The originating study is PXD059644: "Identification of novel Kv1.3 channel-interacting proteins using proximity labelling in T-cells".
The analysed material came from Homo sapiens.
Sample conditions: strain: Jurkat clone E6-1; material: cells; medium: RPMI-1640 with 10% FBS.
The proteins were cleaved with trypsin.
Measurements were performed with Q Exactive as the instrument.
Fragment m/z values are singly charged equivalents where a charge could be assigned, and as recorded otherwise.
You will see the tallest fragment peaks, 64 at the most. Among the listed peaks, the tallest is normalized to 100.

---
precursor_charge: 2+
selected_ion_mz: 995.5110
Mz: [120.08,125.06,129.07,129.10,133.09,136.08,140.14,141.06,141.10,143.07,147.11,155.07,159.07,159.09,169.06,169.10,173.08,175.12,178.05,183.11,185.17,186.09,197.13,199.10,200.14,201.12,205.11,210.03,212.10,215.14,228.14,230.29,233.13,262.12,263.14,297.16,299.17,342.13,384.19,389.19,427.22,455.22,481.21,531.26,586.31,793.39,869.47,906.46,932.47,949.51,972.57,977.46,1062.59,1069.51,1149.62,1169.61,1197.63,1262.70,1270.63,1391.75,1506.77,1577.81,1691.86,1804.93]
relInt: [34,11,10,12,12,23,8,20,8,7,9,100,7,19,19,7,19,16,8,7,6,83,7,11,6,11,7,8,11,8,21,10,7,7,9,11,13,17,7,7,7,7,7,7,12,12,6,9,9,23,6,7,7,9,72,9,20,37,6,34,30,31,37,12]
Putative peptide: GQLNADEISLRPAQSFLM [99%]
Modifications: none
Calculated mass: 1988.9990 Da
Intensity explained: 53%
Cleavages seen: 11 of 17
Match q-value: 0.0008
Protein match: Eukaryotic translation initiation factor 4 gamma 2 (EIF4G2, P78344)
Protein's organism: Homo sapiens
Measured neutral mass: 1989.007 Da
Termini: one end was not made by the enzyme
Ions assigned: 120.08 imm. F | 141.10 int PA-CO | 169.06 b2-NH3 | 169.10 int PA | 183.11 int IS-H2O | 186.09 b2 | 200.14 int LN-CO | 201.12 int IS | 228.14 int LN | 263.14 y2 | 297.16 int PAQ | 299.17 b3 | 793.39 y7 | 932.47 y8-NH3 | 949.51 y8 | 1062.59 y9 | 1149.62 y10 | 1197.63 b11 | 1262.70 y11 | 1391.75 y12 | 1506.77 y13 | 1577.81 y14 | 1691.86 y15 | 1804.93 y16